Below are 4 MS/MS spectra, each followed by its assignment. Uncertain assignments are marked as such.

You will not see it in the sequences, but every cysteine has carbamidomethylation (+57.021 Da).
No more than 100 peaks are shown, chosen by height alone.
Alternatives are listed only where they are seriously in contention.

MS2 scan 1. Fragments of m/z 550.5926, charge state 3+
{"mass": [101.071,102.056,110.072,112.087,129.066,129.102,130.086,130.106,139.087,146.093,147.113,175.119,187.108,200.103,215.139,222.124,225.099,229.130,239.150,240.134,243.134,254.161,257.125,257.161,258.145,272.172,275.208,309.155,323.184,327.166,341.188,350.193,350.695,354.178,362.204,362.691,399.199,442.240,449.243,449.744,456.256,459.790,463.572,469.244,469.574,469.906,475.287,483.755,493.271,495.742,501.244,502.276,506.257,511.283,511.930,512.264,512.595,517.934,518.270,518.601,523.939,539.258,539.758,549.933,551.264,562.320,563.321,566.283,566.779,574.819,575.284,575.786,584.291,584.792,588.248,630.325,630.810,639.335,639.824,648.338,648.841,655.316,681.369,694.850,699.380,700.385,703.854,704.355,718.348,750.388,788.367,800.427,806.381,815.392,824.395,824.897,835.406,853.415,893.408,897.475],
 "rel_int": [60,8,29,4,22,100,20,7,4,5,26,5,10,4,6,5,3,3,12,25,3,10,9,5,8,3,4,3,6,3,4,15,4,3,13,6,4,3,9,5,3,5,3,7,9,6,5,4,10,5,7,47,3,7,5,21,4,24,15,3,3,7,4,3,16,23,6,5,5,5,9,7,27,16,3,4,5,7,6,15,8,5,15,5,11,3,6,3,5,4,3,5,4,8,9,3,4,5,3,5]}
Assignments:
| m/z | ion |
|---|---|
| 101.07 | a2 |
| 110.07 | Imm-H |
| 129.07 | b2 |
| 129.10 | y1-H2O |
| 130.09 | y1-NH3 |
| 130.11 | y1-H2O iso1 |
| 147.11 | y1 |
| 200.10 | internal-AQ |
| 225.10 | internal-HS |
| 229.13 | a3 |
| 257.13 | b3 |
| 257.16 | y2-H2O |
| 258.15 | y2-NH3 |
| 341.19 | y6-H2O^2 |
| 350.19 | y6^2 |
| 350.70 | y6^2 iso1 |
| 362.20 | y3 |
| 442.24 | b5 |
| 449.24 | y8^2 |
| 449.74 | y8^2 iso1 |
| 475.29 | y4 |
| 483.76 | y9-H3PO4^2 |
| 495.74 | b11-H3PO4^2 |
| 517.93 | p-H3PO4^3 |
| 518.27 | p-H3PO4^3 iso1 |
| 518.60 | p-H3PO4^3 iso2 |
| 539.26 | b12-H3PO4^2 |
| 539.76 | b12-H3PO4^2 iso1 |
| 562.32 | y5 |
| 563.32 | y5 iso1 |
| 584.29 | y12-H3PO4^2 |
| 584.79 | y12-H3PO4^2 iso1 |
| 588.25 | b12^2 |
| 648.34 | y13-H3PO4^2 |
| 648.84 | y13-H3PO4^2 iso1 |
| 655.32 | b8-H3PO4 |
| 681.37 | y6-H2O |
| 699.38 | y6 |
| 700.39 | y6 iso1 |
| 788.37 | y15-NH3^2 |
| 800.43 | y7 |
| 853.42 | b10-H3PO4 |
| 897.48 | y8 |
Top candidate: GAQKGSGS[Phospho]PTHSLSQK (prob. 0.98)
PTMs: phosphorylation on S8; Monoisotopic mass: 1648.7570 Da

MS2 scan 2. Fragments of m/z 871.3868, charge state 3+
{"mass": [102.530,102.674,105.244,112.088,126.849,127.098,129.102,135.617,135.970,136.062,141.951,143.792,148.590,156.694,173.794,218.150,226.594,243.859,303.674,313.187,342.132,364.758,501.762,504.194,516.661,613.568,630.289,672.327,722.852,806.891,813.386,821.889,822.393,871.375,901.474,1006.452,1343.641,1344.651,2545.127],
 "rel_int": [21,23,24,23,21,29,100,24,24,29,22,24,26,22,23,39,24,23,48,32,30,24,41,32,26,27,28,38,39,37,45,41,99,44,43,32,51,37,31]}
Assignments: no ion series assigned
Top candidate: unidentified

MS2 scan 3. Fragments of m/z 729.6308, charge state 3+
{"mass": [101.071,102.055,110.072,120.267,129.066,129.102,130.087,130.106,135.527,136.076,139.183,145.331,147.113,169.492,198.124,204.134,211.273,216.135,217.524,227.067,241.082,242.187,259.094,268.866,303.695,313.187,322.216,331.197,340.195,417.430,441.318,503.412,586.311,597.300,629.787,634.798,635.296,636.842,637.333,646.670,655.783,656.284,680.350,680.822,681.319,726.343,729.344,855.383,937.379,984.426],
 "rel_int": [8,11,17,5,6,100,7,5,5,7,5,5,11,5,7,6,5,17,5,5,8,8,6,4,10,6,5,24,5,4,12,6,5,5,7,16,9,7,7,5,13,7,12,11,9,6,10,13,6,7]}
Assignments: no ion series assigned
Top candidate: unidentified

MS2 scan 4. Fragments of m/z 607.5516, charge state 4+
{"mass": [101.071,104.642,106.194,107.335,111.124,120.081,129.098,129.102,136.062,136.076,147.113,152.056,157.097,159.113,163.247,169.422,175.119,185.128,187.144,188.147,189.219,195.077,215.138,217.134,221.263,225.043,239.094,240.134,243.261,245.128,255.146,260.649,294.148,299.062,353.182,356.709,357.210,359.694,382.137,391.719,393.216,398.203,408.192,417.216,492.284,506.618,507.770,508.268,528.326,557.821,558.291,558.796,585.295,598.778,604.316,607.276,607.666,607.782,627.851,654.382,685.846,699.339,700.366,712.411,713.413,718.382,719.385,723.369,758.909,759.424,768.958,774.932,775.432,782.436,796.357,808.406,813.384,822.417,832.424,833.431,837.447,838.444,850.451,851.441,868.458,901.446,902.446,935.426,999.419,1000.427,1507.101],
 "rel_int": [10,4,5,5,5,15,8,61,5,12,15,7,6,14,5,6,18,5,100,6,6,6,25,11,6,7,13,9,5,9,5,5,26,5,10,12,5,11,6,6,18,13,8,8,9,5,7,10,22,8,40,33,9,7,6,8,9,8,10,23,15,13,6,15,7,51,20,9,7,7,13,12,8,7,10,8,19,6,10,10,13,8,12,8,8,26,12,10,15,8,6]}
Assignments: no ion series assigned
Top candidate: no reliable match

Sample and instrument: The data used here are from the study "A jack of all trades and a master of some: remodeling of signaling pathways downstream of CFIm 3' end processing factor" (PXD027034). This sample is of Homo sapiens origin. Which instrument? Q Exactive HF.